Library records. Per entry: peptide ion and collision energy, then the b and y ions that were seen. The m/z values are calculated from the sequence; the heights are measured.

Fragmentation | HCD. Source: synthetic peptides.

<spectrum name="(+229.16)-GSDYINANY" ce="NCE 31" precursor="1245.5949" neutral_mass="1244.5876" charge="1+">
<Mz>287.192 296.124 374.224 489.251 652.314 765.398 879.441 950.478 1064.521</Mz>
<ab>40 10 50 999 709 410 529 250 180</ab>
<ann>"b1" "y2" "b2" "b3" "b4" "b5" "b6" "b7" "b8"</ann>
</spectrum>

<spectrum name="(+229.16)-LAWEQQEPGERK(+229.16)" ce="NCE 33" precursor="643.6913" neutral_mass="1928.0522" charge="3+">
<Mz>266.692 343.254 376.276 408.250 414.291 472.772 536.801 600.371 600.830 665.352 729.413 758.391 777.399 793.910 815.494 857.472 985.530 1114.573</Mz>
<ab>80 150 60 999 120 20 20 100 140 60 130 100 10 180 50 50 40 120</ab>
<ann>"y2^2+" "b1" "y1" "y5^2+" "b2" "y6^2+" "y7^2+" "b3" "y8^2+" "y9^2+" "b4" "y10^2+" "b11^2+" "y11^2+" "y5" "b5" "b6" "b7"</ann>
</spectrum>

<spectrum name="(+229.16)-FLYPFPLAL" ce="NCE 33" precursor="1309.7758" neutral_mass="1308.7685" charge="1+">
<Mz>377.239 413.276 490.323 560.344 653.386 657.397 750.439 820.460 897.507 994.560 1107.644</Mz>
<ab>450 250 759 30 999 80 90 50 320 20 90</ab>
<ann>"b1" "y4" "b2" "y5" "b3" "y6" "b4" "y7" "b5" "b6" "b7"</ann>
</spectrum>

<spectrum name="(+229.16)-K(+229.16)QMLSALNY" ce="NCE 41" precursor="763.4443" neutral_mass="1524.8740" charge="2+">
<Mz>182.081 296.124 480.309 523.825 559.344 587.428 615.886 672.907 715.487 846.527 959.611 1046.643 1117.680</Mz>
<ab>30 40 420 999 400 130 70 40 110 130 100 150 70</ab>
<ann>"y1" "y2" "b4^2+" "b5^2+" "b6^2+" "b1" "b7^2+" "b8^2+" "b2" "b3" "b4" "b5" "b6"</ann>
</spectrum>

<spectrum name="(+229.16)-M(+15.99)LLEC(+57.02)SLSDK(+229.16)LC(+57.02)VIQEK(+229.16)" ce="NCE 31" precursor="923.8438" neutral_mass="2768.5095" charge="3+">
<Mz>376.276 505.318 633.377 738.455 746.461 826.444 839.484 882.986 939.542 1005.560 1012.535 1019.557 1069.077 1084.079 1118.644 1197.163 1294.622</Mz>
<ab>333 111 222 999 222 111 111 222 111 222 111 222 111 222 111 222 222</ab>
<ann>"y1" "y2" "y3" "y8^2+" "y4" "b10^2+" "y10^2+" "b11^2+" "y12^2+" "y6" "b13^2+" "y13^2+" "b14^2+" "y14^2+" "y7" "y16^2+" "b9"</ann>
</spectrum>

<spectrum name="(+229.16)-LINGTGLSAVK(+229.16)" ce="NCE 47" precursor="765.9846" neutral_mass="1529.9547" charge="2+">
<Mz>343.254 376.276 456.338 475.344 546.381 570.381 627.403 633.413 728.450 746.497 785.472 803.519 898.556 904.567 961.588 985.588 1056.625 1075.631</Mz>
<ab>999 529 280 180 110 170 90 130 80 20 140 60 60 20 20 50 10 20</ab>
<ann>"b1" "y1" "b2" "y2" "y3" "b3" "b4" "y4" "b5" "y5" "b6" "y6" "b7" "y7" "y8" "b8" "b9" "y9"</ann>
</spectrum>

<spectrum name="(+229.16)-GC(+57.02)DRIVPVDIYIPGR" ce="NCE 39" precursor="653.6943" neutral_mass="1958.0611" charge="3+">
<Mz>175.119 232.140 287.192 329.193 359.679 416.221 442.277 447.222 465.755 466.764 514.281 515.290 562.249 563.816 605.341 621.329 677.871 699.417 718.425 759.403 815.945 833.452 892.982 930.503 932.520 1029.573 1128.641</Mz>
<ab>230 10 20 290 260 70 70 50 130 10 40 20 150 40 130 999 250 110 380 210 50 120 30 20 40 210 30</ab>
<ann>"y1" "y2" "b1" "y3" "b4^2+" "b5^2+" "y4" "b2" "b6^2+" "y8^2+" "b7^2+" "y9^2+" "b3" "b8^2+" "y5" "b9^2+" "b10^2+" "y12^2+" "y6" "b11^2+" "b12^2+" "y7" "b14^2+" "b6" "y8" "y9" "y10"</ann>
</spectrum>

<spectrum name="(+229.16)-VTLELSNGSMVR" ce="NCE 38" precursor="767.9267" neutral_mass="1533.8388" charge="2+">
<Mz>175.119 274.187 329.239 405.228 430.286 543.370 549.281 663.324 672.413 750.356 785.497 863.440 872.529 992.483 1043.593 1105.567 1130.625 1206.615 1360.734</Mz>
<ab>929 80 929 80 559 230 100 140 879 220 430 519 260 300 100 240 250 999 340</ab>
<ann>"y1" "y2" "b1" "y3" "b2" "b3" "y5" "y6" "b4" "y7" "b5" "y8" "b6" "y9" "b8" "y10" "b9" "y11" "b11"</ann>
</spectrum>

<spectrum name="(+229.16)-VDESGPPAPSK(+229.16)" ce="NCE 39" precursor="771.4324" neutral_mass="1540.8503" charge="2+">
<Mz>329.239 364.729 376.276 413.255 444.266 463.308 560.361 573.308 631.398 660.340 717.362 728.450 814.414 825.503 882.525 911.467 969.557 982.504 1098.599 1166.589 1213.626</Mz>
<ab>300 20 320 100 709 70 999 290 100 220 370 180 140 280 110 40 70 170 50 10 40</ab>
<ann>"b1" "y5^2+" "y1" "y6^2+" "b2" "y2" "y3" "b3" "y4" "b4" "b5" "y5" "b6" "y6" "y7" "b7" "y8" "b8" "y9" "b10" "y10"</ann>
</spectrum>

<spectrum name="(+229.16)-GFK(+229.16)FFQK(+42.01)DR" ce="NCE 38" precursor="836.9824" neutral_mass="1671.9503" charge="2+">
<Mz>175.119 287.192 290.146 434.260 460.251 469.797 543.331 588.310 607.360 620.356 692.413 735.378 749.927 791.518 882.447 938.586 1085.655 1213.713 1498.846</Mz>
<ab>999 180 100 120 90 80 110 80 150 40 60 110 320 170 80 80 90 70 350</ab>
<ann>"y1" "b1" "y2" "b2" "y3" "b4^2+" "b5^2+" "y4" "b6^2+" "y7^2+" "b7^2+" "y5" "b8^2+" "b3" "y6" "b4" "b5" "b6" "b8"</ann>
</spectrum>

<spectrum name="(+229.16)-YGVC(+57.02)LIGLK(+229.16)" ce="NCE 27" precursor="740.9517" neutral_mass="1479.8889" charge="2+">
<Mz>376.276 393.234 450.255 489.360 546.381 549.323 659.465 772.549 822.438 932.580 935.522 992.544 1088.670 1105.628</Mz>
<ab>829 549 190 230 999 430 440 230 370 340 699 160 340 200</ab>
<ann>"y1" "b1" "b2" "y2" "y3" "b3" "y4" "y5" "b5" "y6" "b6" "b7" "y8" "b8"</ann>
</spectrum>

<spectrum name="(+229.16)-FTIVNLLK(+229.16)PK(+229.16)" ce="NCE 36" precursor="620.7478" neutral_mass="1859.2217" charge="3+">
<Mz>376.276 377.239 415.797 472.339 473.328 478.286 528.881 585.902 591.370 635.437 690.439 691.979 694.458 742.502 804.482 830.586 917.566 943.670 1030.650 1056.755 1170.797 1269.866 1387.908</Mz>
<ab>100 170 120 140 999 150 80 110 190 110 140 70 529 150 180 120 120 70 80 20 50 20 20</ab>
<ann>"y1" "b1" "y3^2+" "y4^2+" "y2" "b2" "y5^2+" "y6^2+" "b3" "y7^2+" "b4" "y8^2+" "b8^2+" "y9^2+" "b5" "y3" "b6" "y4" "b7" "y5" "y6" "y7" "b8"</ann>
</spectrum>

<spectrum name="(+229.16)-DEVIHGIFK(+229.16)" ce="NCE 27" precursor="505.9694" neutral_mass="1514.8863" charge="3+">
<Mz>345.197 376.276 412.229 415.758 440.740 472.300 474.240 497.282 521.834 523.344 570.816 573.308 586.355 636.428 686.392 693.450 823.451 830.509 880.473</Mz>
<ab>30 190 759 529 999 20 60 460 20 759 70 250 20 210 749 779 10 50 20</ab>
<ann>"b1" "y1" "b5^2+" "y5^2+" "b6^2+" "y6^2+" "b2" "b7^2+" "y7^2+" "y2" "b8^2+" "b3" "y8^2+" "y3" "b4" "y4" "b5" "y5" "b6"</ann>
</spectrum>

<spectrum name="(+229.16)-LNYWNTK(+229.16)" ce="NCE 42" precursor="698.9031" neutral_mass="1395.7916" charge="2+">
<Mz>343.254 376.276 457.297 477.323 591.366 620.361 777.446 806.440 920.483 940.509 1021.530 1054.552</Mz>
<ab>849 619 999 420 420 420 220 140 130 80 30 90</ab>
<ann>"b1" "y1" "b2" "y2" "y3" "b3" "y4" "b4" "b5" "y5" "b6" "y6"</ann>
</spectrum>